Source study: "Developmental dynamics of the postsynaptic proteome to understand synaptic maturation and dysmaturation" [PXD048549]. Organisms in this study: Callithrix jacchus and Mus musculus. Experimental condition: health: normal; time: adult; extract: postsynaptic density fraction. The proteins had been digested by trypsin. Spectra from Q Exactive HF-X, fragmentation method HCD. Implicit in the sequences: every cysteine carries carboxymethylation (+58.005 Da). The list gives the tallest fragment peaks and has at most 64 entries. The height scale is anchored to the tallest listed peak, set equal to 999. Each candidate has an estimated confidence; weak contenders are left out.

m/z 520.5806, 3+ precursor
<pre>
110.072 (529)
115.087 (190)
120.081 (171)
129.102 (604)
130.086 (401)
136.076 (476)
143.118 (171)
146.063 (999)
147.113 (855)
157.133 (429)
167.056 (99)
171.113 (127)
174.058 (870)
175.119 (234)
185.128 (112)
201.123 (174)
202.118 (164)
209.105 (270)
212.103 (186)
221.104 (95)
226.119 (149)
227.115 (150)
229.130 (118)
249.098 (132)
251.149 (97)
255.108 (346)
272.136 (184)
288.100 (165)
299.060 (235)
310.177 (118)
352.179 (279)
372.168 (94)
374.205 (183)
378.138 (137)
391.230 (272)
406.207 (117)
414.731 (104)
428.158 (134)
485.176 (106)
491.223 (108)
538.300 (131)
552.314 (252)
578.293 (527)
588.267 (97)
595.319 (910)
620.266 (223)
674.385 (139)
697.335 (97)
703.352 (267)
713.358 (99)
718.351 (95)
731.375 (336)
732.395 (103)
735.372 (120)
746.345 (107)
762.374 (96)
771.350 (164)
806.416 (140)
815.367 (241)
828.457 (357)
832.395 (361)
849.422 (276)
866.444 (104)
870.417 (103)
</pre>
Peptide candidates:
* AIAHYEQSADYYK isolated at M+1 | 0.30
* KTGQAAGFSYTDAN(deam)K | 0.15
* KTGQ(deam)AAGFSYTDANK | 0.10
Fragment annotation under the best match: immonium H (110.072), y1-H2O (129.102), y1-NH3 (130.086), immonium Y (136.076), y1 (147.113), a2 (157.133), b2 (185.128), y2 (310.177), y4 (588.267), y6 (746.345)